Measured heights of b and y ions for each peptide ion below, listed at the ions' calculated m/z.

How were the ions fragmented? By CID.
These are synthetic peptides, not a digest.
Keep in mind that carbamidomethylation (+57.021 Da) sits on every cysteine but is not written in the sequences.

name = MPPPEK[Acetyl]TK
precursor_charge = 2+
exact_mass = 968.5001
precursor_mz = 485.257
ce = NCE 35
# Ion m/z;Int.;Ion
229.1005;16;b2
326.1533;6;b3
371.2107;100;y6++
419.7371;47;y7++
644.3614;9;y5
741.4141;97;y6
823.4019;1;b7
838.4669;12;y7

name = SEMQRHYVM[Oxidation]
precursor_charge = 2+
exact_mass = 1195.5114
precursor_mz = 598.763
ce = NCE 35
# Ion m/z;Int.;Ion
217.0819;5;b2
265.1216;10;y2
348.1224;1;b3
385.1741;5;b6++
425.2054;2;y6++
428.1850;7;y3
466.7058;56;b7++
490.7257;37;y7++
516.2400;100;b8++
555.2469;3;y8++
565.2439;7;y4
632.2820;10;b5
721.3450;10;y5
769.3410;22;b6
849.4036;5;y6
932.4043;25;b7
980.4441;6;y7
1031.4728;12;b8

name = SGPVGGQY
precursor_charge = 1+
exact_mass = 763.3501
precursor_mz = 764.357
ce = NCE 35
# Ion m/z;Int.;Ion
242.1135;3;b3
310.1397;5;y2
341.1819;11;b4
367.1612;3;y3
398.2034;15;b5
424.1827;23;y4
455.2249;11;b6
523.2511;2;y5
583.2834;76;b7
620.3038;100;y6
677.3253;4;y7

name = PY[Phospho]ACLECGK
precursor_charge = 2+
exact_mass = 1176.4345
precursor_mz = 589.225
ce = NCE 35
# Ion m/z;Int.;Ion
204.1343;10;y2
341.0897;60;b2
364.1649;76;y3
412.1268;30;b3
493.2075;29;y4
540.6981;2;y8++
572.1575;30;b4
606.2916;21;y5
685.2415;26;b5
766.3222;29;y6
814.2841;42;b6
837.3593;100;y7
974.3148;15;b7
1031.3362;10;b8
1080.3890;32;y8

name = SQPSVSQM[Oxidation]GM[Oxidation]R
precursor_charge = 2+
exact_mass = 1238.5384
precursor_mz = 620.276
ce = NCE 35
# Ion m/z;Int.;Ion
216.0979;4;b2
499.2511;1;b5
512.7311;100;y9++
654.2698;1;y5
741.3018;6;y6
840.3702;1;y7
1024.4551;19;y9

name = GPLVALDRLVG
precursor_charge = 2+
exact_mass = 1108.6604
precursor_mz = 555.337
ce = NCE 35
# Ion m/z;Int.;Ion
175.1077;2;y2
268.1656;3;b3
367.2340;5;b4
411.7452;3;b8++
438.2711;5;b5
444.2929;3;y4
468.2873;25;b9++
517.8215;100;b10++
526.8268;1;y10++
666.3821;1;b7
672.4039;10;y6
743.4410;18;y7
822.4832;4;b8
842.5094;5;y8
935.5673;25;b9

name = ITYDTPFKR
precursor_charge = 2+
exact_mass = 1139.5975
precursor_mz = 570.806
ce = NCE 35
# Ion m/z;Int.;Ion
175.1190;4;y1
215.1390;11;b2
274.1712;2;y4++
303.2139;3;y2
324.6950;16;y5++
382.2085;3;y6++
450.2823;3;y3
463.7402;100;y7++
493.2293;13;b4
514.2640;85;y8++
547.3351;41;y4
594.2770;3;b5
648.3828;44;y5
763.4097;32;y6
926.4730;45;y7
966.4931;1;b8
1027.5208;6;y8

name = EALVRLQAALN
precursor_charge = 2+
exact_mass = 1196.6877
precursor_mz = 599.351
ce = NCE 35
# Ion m/z;Int.;Ion
201.0870;5;b2
246.1448;26;y2
314.1711;6;b3
317.1819;12;y3
341.7159;2;b6++
388.2191;26;y4
393.2350;1;y7++
413.2395;9;b4
441.2638;6;b8++
442.7693;2;y8++
476.7823;39;b9++
499.3113;9;y9++
516.2776;13;y5
533.3244;100;b10++
534.8298;14;y10++
569.3406;13;b5
629.3617;9;y6
682.4246;10;b6
785.4628;26;y7
810.4832;52;b7
881.5203;35;b8
884.5312;12;y8
952.5574;61;b9
997.6153;5;y9
1065.6415;41;b10
1068.6523;2;y10

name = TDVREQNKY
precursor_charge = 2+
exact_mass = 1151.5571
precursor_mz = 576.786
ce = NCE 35
# Ion m/z;Int.;Ion
182.0812;2;y1
217.0819;2;b2
310.1761;3;y2
419.2143;2;y6++
424.2191;3;y3
468.7485;100;y7++
472.2514;2;b4
486.2489;11;b8++
552.2776;1;y4
601.2940;4;b5
729.3526;7;b6
837.4213;1;y6
843.3955;12;b7
971.4905;2;b8

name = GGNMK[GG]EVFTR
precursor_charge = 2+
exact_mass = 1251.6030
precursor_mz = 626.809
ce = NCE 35
# Ion m/z;Int.;Ion
229.0931;5;b3
276.1666;15;y2
326.1767;1;y5++
360.1336;4;b4
423.2350;55;y3
447.2456;3;y6++
489.2291;1;b8++
512.7659;27;y7++
522.3035;29;y4
569.7873;100;y8++
598.2980;22;y9++
602.2715;23;b5
651.3461;52;y5
731.3141;10;b6
830.3825;27;b7
893.4839;33;y6
977.4509;17;b8
1024.5244;4;y7
1078.4987;7;b9

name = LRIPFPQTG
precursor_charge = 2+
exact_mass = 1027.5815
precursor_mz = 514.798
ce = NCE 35
# Ion m/z;Int.;Ion
177.0870;12;y2
270.1924;7;b2
305.1456;1;y3
362.7289;4;b6++
383.2765;27;b3
402.1983;66;y4
426.7581;24;b7++
458.2560;5;y8++
477.2820;100;b8++
480.3293;6;b4
549.2667;3;y5
627.3977;83;b5
646.3195;21;y6
724.4504;5;b6
759.4036;6;y7
852.5090;33;b7

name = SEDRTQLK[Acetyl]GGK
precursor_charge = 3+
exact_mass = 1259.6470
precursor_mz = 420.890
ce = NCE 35
# Ion m/z;Int.;Ion
217.0819;13;b2
261.1557;5;y3
272.6763;2;y5++
295.1324;1;b5++
332.1089;1;b3
336.7056;1;y6++
359.1617;7;b6++
387.2294;1;y7++
431.2613;7;y4
465.2800;4;y8++
488.2100;3;b4
500.7565;4;b8++
522.7935;100;y9++
544.3453;9;y5
557.7780;1;b10++
587.3148;6;y10++
717.3162;2;b6

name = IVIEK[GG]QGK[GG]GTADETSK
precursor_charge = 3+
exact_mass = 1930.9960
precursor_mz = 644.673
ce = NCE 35
# Ion m/z;Int.;Ion
213.1598;11;b2
326.2438;2;b3
335.1925;2;y3
455.2864;2;b4
464.2351;4;y4
525.7567;5;y9++
554.2675;10;y10++
562.8248;21;b8++
579.2620;3;y5
591.3355;3;b9++
618.2968;4;y11++
650.2991;2;y6
677.3779;1;b11++
697.4243;3;b5
734.8914;3;b12++
739.3657;12;y12++
751.3469;4;y7
799.4127;3;b13++
803.8870;41;y13++
808.3683;25;y8
825.4828;4;b6
860.4290;100;y14++
882.5043;2;b7
909.9633;7;y15++
1107.5277;1;y10